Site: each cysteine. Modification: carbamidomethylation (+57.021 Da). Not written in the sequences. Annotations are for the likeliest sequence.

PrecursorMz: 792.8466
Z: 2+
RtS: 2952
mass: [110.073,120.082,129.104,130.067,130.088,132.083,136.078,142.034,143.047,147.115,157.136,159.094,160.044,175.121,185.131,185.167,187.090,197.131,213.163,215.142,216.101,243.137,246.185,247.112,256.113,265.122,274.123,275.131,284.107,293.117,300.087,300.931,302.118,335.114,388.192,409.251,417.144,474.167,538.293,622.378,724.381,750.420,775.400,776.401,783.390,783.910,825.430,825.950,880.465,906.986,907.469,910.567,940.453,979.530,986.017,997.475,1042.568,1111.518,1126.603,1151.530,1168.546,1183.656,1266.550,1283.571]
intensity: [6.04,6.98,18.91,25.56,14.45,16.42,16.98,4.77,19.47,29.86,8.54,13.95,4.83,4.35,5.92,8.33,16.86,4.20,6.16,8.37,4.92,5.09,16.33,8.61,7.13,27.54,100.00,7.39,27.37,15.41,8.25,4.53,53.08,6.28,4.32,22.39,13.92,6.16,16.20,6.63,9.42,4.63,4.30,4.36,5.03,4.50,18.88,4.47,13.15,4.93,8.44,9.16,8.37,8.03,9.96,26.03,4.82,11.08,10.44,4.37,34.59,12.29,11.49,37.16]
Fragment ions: 147.12 (y1), 246.19 (y2), 409.25 (y3), 538.29 (y4), 724.38 (y5), 825.43 (y6), 940.45 (y7), 997.48 (y8), 1111.52 (y9), 1168.55 (y10), 1283.57 (y11), 302.12 (b2), 417.14 (b3), 474.17 (b4), 129.10 (y1-H2O), 130.09 (y1-NH3), 1266.55 (y11-NH3), 284.11 (b2-H2O), 274.12 (a2), 265.12 (EY-CO internal), 293.12 (EY internal), 136.08 (imm Y), 159.09 (imm W)
Best candidate: DWDGNGDTWEYVK
How sure: 0.99
PTMs: none
Chemical formula: C71H93N17O25
Monoisotopic mass: 1583.6529 Da
Mass error: +16.3 ppm
Matched intensity: 63%
Bonds covered: 11 of 12
Measured neutral mass: 1583.679 Da

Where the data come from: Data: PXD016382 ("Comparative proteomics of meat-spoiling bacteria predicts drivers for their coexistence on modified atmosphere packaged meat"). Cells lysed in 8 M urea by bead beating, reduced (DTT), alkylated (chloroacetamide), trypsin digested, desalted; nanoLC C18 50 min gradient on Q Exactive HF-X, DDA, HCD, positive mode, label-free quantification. Recorded for this sample: material: bacterial cells; medium: meat simulation medium; time: exponential growth phase. Proteins were proteolysed with trypsin. Instrument: Q Exactive HF-X, HCD.